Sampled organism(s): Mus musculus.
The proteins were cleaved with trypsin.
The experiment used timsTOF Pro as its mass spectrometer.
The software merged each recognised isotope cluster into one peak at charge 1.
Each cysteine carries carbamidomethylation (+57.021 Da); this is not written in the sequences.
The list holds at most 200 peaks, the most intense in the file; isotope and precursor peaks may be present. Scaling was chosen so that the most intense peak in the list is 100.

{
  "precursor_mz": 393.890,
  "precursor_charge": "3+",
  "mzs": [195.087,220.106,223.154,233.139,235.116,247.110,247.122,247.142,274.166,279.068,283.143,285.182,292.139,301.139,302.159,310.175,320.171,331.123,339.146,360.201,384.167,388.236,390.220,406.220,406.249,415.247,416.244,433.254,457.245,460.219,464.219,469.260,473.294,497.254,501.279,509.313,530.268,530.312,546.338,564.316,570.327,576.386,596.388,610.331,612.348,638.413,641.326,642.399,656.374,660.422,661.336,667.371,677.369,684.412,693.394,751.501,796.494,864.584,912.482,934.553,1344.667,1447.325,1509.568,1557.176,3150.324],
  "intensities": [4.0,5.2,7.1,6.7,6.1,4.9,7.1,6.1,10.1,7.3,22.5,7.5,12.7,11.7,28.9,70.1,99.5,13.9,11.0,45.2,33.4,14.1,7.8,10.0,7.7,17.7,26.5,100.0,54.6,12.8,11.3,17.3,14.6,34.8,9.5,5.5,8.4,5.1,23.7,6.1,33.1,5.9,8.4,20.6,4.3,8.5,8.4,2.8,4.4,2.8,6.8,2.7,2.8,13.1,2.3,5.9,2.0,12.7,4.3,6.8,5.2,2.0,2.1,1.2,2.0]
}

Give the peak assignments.
b4-CH4SO	433.254
b3-CH4SO	320.171
y2	310.175
y3	457.245
b4	497.254
b3	384.167
y4	570.327
b5-CH4SO	546.338
b5	610.331
a4	469.260
b2	247.110
y6	796.494

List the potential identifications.
M[+15.9949]VHILLFYK - 99%

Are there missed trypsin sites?
No site was missed.